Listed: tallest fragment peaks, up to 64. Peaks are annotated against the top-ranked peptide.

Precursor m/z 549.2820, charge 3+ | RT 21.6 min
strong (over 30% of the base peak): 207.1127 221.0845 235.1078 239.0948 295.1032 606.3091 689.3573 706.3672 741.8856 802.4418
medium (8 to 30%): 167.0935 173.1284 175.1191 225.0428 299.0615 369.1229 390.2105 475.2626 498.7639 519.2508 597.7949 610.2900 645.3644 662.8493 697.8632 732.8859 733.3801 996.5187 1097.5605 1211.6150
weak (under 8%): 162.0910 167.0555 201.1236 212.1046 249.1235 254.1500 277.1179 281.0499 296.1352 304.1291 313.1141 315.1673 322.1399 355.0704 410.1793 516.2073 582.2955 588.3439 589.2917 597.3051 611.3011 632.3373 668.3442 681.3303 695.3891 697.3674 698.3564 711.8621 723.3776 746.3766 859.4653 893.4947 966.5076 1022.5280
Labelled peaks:
173.1284: internal SI-CO
175.1191: y1
201.1236: internal SI
207.1127: a2
235.1078: b2
296.1352: internal TH(cam)
304.1291: b3-H2O
315.1673: internal SIN
322.1399: b3
390.2105: y3
410.1793: internal NTH(cam)
498.7639: y8++
519.2508: y4
597.3051: y10-H2O++
597.7949: y10-NH3++
606.3091: y10++
632.3373: y5
662.8493: y11++
689.3573: y6
697.3674: y12-H2O++
697.8632: y12-H2O++ isotope
706.3672: y12++
732.8859: y13-H2O++
733.3801: y13-NH3++
741.8856: y13++
802.4418: y7
996.5187: y8
1097.5605: y9
1211.6150: y10
ID: YASINTH(cam)LGIEQSR (moderate)
Measured neutral mass: 1644.824 Da

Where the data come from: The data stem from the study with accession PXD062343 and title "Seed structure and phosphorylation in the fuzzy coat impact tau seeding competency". Material from Homo sapiens was analysed. Sample details: treatment: GSK3 beta + SAPK4 (MAPK13) + CK1 delta kinases. Protease for the digest: trypsin. Note that the data were acquired on Orbitrap Exploris 480 with HCD fragmentation.